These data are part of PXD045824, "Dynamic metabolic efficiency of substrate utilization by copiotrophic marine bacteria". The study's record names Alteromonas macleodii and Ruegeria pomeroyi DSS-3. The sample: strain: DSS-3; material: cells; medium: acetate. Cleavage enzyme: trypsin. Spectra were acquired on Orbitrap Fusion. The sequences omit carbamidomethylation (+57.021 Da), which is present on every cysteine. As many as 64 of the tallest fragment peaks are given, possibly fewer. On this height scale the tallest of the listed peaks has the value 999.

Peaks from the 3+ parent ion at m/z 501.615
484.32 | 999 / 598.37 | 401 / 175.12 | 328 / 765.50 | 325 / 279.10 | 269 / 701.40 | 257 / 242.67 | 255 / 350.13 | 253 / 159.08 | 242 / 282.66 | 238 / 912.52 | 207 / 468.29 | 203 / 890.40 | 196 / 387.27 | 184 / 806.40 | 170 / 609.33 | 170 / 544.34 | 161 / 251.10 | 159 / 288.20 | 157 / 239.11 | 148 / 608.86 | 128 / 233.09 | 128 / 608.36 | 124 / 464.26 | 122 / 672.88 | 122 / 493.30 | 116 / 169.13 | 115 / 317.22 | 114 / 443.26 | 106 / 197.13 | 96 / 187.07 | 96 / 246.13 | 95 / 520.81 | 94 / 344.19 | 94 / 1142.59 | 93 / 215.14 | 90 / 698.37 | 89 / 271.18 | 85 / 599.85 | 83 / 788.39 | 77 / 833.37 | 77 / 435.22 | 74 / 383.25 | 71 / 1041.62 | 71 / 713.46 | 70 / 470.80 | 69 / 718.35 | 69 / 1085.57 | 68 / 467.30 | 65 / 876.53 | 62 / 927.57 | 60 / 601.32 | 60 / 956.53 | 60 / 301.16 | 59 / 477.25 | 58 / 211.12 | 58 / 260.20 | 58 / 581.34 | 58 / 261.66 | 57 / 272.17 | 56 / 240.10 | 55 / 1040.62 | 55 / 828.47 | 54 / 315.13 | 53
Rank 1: YDAIKGSAVNPVLR
Assignment confidence: near certain
Modified residues: none
Calculated monoisotopic mass: 1501.8253 Da
Share of listed intensity explained: 50%
From protein: Isocitrate dehydrogenase [NADP] (icd, Q5LKR6)
Protein positions: 129-142
Taxon: Ruegeria pomeroyi
Measured neutral mass: 1501.823 Da
Order taken from the database: Y1-D2, G6-A8
Peak labels:
175.12 → y1
288.20 → y2
387.27 → y3
484.32 → y4
242.67 → y4(2+)
598.37 → y5
912.52 → y9
1040.62 → y10
520.81 → y10(2+)
279.10 → b2
350.13 → b3
806.40 → b8
271.18 → y2-NH3
581.34 → y5-NH3
788.39 → b8-H2O
251.10 → a2
159.08 → int. SA
169.13 → int. PV-CO
187.07 → int. DA
197.13 → int. PV
344.19 → int. KGSA
1041.62 → y10 iso1